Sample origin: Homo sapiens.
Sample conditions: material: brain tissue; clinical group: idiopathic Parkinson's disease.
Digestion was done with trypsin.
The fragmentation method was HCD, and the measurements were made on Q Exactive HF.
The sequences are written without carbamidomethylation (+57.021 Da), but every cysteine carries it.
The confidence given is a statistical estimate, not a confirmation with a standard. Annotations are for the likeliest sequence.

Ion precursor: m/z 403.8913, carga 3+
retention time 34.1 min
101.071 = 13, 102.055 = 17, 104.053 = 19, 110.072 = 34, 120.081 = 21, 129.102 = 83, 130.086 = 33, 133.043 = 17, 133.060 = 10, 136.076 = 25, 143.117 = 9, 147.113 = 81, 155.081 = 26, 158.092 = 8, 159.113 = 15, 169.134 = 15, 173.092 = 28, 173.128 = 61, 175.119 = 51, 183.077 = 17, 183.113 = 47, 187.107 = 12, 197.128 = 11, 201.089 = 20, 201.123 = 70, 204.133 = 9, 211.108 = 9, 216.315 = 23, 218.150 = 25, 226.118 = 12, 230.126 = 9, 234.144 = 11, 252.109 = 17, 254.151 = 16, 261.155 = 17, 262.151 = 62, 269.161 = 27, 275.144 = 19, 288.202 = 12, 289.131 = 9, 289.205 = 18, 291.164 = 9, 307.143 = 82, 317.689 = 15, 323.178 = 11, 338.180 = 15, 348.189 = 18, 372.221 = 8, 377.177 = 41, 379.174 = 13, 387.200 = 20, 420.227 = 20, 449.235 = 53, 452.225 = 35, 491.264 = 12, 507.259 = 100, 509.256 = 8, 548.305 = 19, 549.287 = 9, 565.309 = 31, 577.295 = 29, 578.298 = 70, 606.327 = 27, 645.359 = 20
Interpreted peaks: 147.113 y1 +K; 261.155 y2 +N; 348.189 y3 +S; 449.235 y4 +T; 548.305 y5 +V; 645.359 y6 +P; 323.178 y6 2+; 201.123 b2 +TV; 338.180 b3 +H; 452.225 b4 +N; 565.309 b5 +I; 129.102 y1-H2O; 130.086 y1-NH3; 183.113 b2-H2O; 173.128 a2; 110.072 imm H
Potential peptides:
* TVHNIPVTSNK (confidence 99%)
Modified residues: none
Elemental formula: C52H88N16O17
Calculated monoisotopic mass: 1208.6513 Da
Cleavages seen: 9 of 10
Neutral mass: 1208.652 Da
Order not shown by the fragments: T1-V2